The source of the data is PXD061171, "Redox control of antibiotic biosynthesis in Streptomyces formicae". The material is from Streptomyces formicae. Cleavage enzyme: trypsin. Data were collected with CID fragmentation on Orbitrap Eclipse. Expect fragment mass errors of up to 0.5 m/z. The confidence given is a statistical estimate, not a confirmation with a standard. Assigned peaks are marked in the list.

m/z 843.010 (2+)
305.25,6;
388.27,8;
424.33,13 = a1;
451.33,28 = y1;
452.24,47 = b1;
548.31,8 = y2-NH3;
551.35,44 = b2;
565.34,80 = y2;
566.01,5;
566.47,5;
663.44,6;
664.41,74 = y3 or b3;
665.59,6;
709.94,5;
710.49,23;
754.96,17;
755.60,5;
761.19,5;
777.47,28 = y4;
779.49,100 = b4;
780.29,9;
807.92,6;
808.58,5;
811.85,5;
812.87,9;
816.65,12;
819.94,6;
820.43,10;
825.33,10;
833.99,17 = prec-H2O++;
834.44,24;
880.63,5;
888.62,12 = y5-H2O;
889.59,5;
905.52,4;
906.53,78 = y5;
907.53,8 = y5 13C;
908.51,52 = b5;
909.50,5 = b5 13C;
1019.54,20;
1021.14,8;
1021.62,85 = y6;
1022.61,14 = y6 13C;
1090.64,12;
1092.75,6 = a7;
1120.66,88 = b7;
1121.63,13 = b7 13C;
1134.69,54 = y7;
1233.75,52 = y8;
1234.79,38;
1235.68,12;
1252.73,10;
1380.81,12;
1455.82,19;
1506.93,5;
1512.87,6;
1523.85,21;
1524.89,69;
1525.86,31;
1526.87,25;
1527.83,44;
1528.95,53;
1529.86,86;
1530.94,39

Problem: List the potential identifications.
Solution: [TMTpro]-FVLDELVNK[TMTpro]
Confidence: 99%

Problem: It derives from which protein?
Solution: Trigger factor (tig, A0A291Q7S0), residues 356 to 364.

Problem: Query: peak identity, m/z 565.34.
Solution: The ion observed at m/z 565.34 is y2. It represents the last 2 residues (NK), charge 1+.

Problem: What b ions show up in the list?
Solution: b1, b2, b4, b5 and b7.

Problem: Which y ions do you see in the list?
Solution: y1, y2, y4, y5, y6, y7 and y8.